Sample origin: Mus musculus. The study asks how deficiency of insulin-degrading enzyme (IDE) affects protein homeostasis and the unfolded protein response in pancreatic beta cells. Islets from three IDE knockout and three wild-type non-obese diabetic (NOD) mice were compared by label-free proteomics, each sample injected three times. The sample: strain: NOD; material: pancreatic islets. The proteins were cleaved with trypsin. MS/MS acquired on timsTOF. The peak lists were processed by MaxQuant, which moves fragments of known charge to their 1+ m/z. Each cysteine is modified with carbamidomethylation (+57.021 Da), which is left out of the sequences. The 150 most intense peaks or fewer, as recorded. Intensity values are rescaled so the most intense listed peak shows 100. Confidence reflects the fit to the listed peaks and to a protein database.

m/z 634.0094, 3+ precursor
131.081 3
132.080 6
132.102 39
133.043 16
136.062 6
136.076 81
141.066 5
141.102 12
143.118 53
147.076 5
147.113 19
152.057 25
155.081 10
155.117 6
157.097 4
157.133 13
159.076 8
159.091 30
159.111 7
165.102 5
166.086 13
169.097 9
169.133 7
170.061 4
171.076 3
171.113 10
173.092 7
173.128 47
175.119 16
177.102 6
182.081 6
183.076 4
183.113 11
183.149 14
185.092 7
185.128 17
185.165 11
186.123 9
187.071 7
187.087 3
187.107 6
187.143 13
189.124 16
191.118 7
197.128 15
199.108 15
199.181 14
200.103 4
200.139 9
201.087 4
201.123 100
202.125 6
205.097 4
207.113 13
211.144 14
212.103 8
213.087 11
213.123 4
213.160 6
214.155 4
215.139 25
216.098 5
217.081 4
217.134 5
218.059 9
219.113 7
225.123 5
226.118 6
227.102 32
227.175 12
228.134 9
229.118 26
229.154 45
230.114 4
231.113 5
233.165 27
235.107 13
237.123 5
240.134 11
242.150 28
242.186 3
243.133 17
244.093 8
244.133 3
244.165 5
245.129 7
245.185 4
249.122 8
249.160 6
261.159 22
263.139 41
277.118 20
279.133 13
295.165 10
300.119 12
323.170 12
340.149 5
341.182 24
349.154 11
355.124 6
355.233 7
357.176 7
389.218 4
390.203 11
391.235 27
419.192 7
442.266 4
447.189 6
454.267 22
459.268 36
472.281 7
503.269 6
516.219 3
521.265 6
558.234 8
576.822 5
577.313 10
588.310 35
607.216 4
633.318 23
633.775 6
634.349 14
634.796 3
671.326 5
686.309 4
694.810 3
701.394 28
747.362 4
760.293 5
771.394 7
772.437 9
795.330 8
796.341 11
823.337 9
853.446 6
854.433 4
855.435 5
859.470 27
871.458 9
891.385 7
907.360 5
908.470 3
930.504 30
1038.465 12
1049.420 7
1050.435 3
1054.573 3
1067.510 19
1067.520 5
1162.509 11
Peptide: TVLQIDNSVASALEGINR (confidence 99%)
Mods: none; Chemical formula: C80H138N24O29; Monoisotopic mass: 1899.0062 Da; Mass error: +0.1 ppm; Explained intensity: 21%; Bonds covered: 10 of 17; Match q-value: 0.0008; From protein: Mitochondrial import receptor subunit TOM34 (Tomm34, Q9CYG7); Protein's organism: Mus musculus; Measured neutral mass: 1899.006 Da
Assigned peaks:
173.128: a2
175.119: y1
183.113: b2-H2O
201.123: b2
202.125: b2 13C
212.103: int. ASA-H2O
230.114: int. ASA
355.233: int. LQI
357.176: int. QID
442.266: b4
459.268: y4
588.310: y5
701.394: y6
772.437: y7
853.446: b8-H2O
854.433: b8-NH3
859.470: y8
871.458: b8
930.504: y9